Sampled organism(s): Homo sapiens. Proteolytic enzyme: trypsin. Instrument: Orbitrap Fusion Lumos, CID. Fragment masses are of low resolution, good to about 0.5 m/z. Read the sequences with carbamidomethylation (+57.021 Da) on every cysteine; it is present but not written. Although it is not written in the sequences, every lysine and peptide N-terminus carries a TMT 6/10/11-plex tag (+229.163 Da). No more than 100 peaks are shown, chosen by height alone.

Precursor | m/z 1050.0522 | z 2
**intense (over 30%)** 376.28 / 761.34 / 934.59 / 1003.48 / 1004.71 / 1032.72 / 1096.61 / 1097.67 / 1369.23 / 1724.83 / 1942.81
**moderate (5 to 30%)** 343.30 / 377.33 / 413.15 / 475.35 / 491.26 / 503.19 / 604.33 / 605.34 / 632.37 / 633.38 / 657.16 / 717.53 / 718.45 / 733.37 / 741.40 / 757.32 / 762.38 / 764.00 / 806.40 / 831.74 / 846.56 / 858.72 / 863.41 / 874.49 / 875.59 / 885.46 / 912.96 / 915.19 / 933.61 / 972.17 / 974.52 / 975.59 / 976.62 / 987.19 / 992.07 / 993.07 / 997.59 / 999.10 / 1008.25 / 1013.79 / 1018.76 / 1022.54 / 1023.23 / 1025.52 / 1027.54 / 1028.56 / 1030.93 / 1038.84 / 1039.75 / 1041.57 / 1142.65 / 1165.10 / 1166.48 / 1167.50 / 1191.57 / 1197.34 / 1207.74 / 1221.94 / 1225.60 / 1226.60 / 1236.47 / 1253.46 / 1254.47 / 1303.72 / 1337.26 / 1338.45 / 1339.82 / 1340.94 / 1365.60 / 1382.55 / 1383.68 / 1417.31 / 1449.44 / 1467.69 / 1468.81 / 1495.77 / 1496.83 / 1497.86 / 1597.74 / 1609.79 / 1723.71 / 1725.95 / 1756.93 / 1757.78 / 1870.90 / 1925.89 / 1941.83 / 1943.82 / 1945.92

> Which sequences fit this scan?
  LCEELEYSELLDK	99%

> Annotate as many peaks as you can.
b6	1003.48
b4	761.34
y1	376.28
y7	1096.61
b5	874.49
b3	632.37
b7	1166.48
y5	846.56
a3 or y3	604.33
y2	491.26
b4 13C	762.38
y6	933.61
y4	717.53
y8	1225.60
y1 13C	377.33
b12	1723.71
b5 13C	875.59
b1	343.30
b7 13C	1167.50
b9	1382.55
b2	503.19
b3 13C	633.38
b10	1495.77
a4	733.37
b8	1253.46
y8-H2O	1207.74
y12	1756.93
a2	475.35

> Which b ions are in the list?
b1, b2, b3, b4, b5, b6, b7, b8, b9, b10 and b12.

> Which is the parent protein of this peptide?
Oxysterol-binding protein-related protein 3 (OSBPL3, Q9H4L5), residues 559 to 571.

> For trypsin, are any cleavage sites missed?
No.

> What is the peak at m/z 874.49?
The peak at m/z 874.49 comes from b5, that is, the first 5 residues (LCEEL), charge 1+.